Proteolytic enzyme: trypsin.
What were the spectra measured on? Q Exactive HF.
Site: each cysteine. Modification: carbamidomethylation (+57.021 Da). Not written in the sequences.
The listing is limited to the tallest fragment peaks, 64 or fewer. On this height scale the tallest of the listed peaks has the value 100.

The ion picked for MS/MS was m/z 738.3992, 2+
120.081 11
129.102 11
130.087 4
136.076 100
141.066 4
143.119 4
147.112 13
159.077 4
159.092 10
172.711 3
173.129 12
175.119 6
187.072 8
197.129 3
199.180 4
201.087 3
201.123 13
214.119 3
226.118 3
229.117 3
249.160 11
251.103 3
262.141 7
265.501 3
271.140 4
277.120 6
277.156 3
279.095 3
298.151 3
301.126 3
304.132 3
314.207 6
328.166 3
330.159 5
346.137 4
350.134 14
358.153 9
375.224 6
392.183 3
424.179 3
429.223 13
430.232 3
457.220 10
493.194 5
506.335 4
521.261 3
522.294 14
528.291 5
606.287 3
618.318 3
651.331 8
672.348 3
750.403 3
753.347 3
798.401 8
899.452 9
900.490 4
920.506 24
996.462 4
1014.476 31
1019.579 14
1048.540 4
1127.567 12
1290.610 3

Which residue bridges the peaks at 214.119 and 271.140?
Subtraction gives 57.021, which matches the residue mass of glycine (G) (57.021).

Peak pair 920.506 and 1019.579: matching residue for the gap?
The residue mass of valine (V) is 99.068, which matches the gap of 99.073.

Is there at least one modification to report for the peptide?
The answer is no.

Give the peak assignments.
120.081 immonium F, 129.102 a2, 130.087 y1-NH3, 147.112 y1, 159.092 immonium W, 214.119 b3, 271.140 b4, 358.153 int GGGW, 429.223 a5, 457.220 b5, 506.335 y4, 750.403 y6, 920.506 y8, 1019.579 y9

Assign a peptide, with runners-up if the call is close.
VGGGWVGLDEFLVK (99%)

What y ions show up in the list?
y1, y4, y6, y8 and y9.

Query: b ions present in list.
b3, b4 and b5.